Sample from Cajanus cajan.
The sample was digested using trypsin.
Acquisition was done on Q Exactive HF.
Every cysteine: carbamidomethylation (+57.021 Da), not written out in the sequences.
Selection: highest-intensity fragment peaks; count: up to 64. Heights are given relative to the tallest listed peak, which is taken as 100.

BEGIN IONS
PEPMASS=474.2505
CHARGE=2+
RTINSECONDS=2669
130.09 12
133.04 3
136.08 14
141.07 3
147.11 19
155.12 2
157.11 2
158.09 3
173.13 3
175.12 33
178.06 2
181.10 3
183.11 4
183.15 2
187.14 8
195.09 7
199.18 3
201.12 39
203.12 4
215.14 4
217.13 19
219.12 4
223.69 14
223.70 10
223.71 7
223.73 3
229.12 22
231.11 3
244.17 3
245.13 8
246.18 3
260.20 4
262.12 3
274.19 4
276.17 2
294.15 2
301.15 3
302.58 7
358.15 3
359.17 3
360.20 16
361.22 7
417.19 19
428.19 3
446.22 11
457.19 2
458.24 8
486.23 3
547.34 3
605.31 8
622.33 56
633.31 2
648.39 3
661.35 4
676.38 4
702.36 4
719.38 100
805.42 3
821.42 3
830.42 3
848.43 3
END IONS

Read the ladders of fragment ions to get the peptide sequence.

At charge 2+, a precursor m/z of 474.2505 gives a neutral mass of 946.486 Da.

y series from the C-terminal end, starting value H2O + H+ (19.018):
y1 175.12: +156.10 = R
y2 274.19: +99.07 = V
y3 361.22: +87.03 = S
y5 622.33: +261.11 = a gap (could be F + N, in either order)
y6 719.38: +97.05 = P
y7 848.43: +129.05 = E
Step from the last y ion to MH+: 99.06 = V

These singly charged ions give only part of the sequence: VEP<261.11>SVR.

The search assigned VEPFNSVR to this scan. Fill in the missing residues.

- FN: calculated 261.111, observed 261.11
Calculated mass 946.487 Da; observed 946.486 Da.

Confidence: high
Ion assignments: y1-H2O at 157.11 | y1-NH3 at 158.09 | y1 at 175.12 | a2 at 201.12 | PF-CO internal at 217.13 | b2 at 229.12 | PF internal at 245.13 | FN internal at 262.12 | y2 at 274.19 | NSV internal at 301.15 | PFN internal at 359.17 | y6²⁺ at 360.20 | y3 at 361.22 | y4-NH3 at 458.24 | y5-NH3 at 605.31 | y5 at 622.33 | y6-NH3 at 702.36 | y6 at 719.38 | y7-H2O at 830.42 | y7 at 848.43